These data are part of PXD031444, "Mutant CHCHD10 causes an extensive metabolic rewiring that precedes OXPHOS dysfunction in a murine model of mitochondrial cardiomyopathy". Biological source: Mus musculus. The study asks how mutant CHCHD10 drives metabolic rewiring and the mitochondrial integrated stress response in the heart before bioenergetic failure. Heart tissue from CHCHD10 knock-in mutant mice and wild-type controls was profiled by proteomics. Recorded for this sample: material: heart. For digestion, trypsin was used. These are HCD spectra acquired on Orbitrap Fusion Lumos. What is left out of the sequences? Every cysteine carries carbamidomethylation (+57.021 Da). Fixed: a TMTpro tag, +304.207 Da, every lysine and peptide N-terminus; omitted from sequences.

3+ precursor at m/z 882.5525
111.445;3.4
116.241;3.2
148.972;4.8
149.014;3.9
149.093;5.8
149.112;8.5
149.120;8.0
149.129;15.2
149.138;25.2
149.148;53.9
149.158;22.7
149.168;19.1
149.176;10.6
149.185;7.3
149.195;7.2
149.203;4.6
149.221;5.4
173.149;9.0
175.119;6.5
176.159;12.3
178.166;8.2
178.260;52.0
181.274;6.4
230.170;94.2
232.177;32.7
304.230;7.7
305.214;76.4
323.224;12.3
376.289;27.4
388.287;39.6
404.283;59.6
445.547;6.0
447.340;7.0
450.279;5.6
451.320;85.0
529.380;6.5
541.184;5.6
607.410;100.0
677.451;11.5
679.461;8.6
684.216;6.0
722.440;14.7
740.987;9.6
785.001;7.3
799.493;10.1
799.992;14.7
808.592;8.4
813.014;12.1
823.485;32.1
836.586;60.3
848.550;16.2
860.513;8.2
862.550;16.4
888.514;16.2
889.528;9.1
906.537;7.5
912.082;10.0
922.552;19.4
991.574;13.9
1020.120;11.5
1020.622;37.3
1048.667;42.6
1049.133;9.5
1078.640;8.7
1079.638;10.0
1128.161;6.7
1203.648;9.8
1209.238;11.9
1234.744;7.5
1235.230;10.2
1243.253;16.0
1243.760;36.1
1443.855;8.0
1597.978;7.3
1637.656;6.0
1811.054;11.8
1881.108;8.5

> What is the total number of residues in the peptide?
The peptide has 14 residues.

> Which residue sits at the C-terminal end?
Lysine, K.

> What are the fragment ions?
305.214,whole tag
376.289,a1
404.283,b1
451.320,y1
607.410,y3
722.440,y4
740.987,b5^2
799.493,y10^2
799.992,y10^2 iso1
808.592,a2
813.014,b7^2
823.485,y5
836.586,b2
862.550,b8^2
888.514,internal PDKSGV
912.082,b9^2
922.552,y6
1020.120,b11^2
1048.667,b4
1078.640,y8
1079.638,y8 iso1
1597.978,y10

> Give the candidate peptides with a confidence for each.
VKPDKSGVVTDGVK
Certainty: 0.99

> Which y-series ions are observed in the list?
y1, y3, y4, y5, y6, y8 and y10.

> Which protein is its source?
Electron transfer flavoprotein subunit beta (Etfb, Q9DCW4), residues 22 to 35 (shared; other genes: 1).

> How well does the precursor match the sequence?
Theoretical m/z = 882.5496, thus error = +3.3 ppm.